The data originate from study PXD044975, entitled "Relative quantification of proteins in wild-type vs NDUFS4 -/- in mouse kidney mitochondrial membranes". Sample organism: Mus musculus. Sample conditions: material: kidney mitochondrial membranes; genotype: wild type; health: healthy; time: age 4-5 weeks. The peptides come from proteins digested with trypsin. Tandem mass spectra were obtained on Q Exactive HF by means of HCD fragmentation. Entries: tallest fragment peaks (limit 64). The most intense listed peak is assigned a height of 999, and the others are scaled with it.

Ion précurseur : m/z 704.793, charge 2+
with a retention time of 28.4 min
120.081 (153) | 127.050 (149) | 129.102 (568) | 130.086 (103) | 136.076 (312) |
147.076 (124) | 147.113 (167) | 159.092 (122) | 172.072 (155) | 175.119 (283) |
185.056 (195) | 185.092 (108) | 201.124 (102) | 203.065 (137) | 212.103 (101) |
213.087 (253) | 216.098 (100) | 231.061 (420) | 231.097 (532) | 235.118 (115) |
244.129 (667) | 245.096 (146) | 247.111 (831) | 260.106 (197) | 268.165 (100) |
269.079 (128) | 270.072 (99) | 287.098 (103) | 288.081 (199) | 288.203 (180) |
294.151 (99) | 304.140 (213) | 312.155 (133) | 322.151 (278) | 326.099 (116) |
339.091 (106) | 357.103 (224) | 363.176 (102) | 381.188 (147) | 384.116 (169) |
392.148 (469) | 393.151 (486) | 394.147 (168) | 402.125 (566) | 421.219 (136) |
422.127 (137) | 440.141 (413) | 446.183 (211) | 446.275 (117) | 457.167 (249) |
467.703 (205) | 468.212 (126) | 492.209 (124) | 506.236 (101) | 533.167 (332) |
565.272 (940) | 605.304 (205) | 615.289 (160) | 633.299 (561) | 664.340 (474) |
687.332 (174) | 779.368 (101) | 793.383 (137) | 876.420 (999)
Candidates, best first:
- DDGNMPDVPSHPQ - 99%
Mods: none
Explained intensity: 43%
Cleavages seen: 10 of 12
Protein: NADH dehydrogenase [ubiquinone] 1 alpha subcomplex subunit 3 (Ndufa3, Q9CQ91)
Precursor neutral mass: 1407.571 Da
Cleavage: one end was not made by the enzyme
Fragment matches: y1 147.076, y2 244.129, y3 381.188, y5 565.272, y6 664.340, y7 779.368, y8 876.420, b2 231.061, b3 288.081, b4 402.125, b5 533.167, y3-H2O 363.176, b3-H2O 270.072, b4-H2O 384.116, a2 203.065, DGN internal 287.098, PSH-H2O internal 304.140, PDV internal 312.155, PSH internal 322.151, VPSH internal 421.219, PDVPSH internal 633.299